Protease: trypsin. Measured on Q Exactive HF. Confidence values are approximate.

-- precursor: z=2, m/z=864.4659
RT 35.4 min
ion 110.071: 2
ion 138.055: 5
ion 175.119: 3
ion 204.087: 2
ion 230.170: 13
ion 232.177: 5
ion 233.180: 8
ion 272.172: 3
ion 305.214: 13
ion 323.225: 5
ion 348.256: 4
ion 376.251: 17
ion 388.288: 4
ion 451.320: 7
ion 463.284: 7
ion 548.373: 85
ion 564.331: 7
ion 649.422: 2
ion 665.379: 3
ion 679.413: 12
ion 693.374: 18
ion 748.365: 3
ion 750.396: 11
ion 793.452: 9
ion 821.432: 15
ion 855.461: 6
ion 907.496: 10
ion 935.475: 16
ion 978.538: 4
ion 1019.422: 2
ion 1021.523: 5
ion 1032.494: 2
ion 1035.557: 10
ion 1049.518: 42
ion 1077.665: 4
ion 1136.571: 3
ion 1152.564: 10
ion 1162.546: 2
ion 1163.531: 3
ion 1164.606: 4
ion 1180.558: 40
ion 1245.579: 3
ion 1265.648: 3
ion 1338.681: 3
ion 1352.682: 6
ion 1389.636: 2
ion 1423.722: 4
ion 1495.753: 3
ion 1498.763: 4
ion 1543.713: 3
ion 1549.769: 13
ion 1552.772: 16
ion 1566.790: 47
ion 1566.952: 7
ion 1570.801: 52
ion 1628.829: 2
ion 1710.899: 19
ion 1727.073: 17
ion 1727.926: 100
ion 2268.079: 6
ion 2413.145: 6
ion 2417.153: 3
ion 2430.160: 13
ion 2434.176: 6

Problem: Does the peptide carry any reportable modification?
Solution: Yes - a TMTpro tag on the N-terminus and a TMTpro tag on K11.

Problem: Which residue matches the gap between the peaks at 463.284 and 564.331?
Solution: A residue mass of 101.048, that of threonine (T), matches the observed gap of 101.047.

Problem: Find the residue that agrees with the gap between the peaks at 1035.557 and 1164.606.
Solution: The match is glutamate (E): gap 129.049, residue mass 129.043.

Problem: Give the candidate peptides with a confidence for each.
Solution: [TMTpro]-ASTEGANNMPK[TMTpro]
Match probability: 0.99

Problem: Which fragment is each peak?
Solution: 305.214 (cleaved tag) | 348.256 (a1) | 376.251 (b1) | 451.320 (y1) | 463.284 (b2) | 548.373 (y2) | 564.331 (b3) | 665.379 (a4) | 679.413 (y3) | 693.374 (b4) | 750.396 (b5) | 793.452 (y4) | 821.432 (b6) | 855.461 (precursor-H2O²⁺) | 907.496 (y5) | 935.475 (b7) | 978.538 (y6) | 1021.523 (a8) | 1032.494 (b8-NH3) | 1035.557 (y7) | 1049.518 (b8) | 1152.564 (a9) | 1162.546 (b9-H2O) | 1163.531 (b9-NH3) | 1164.606 (y8) | 1180.558 (b9) | 1265.648 (y9) | 1352.682 (y10) | 1727.926 (precursor)

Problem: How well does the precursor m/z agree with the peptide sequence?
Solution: The error is +0.2 ppm, given a calculated m/z of 864.4657.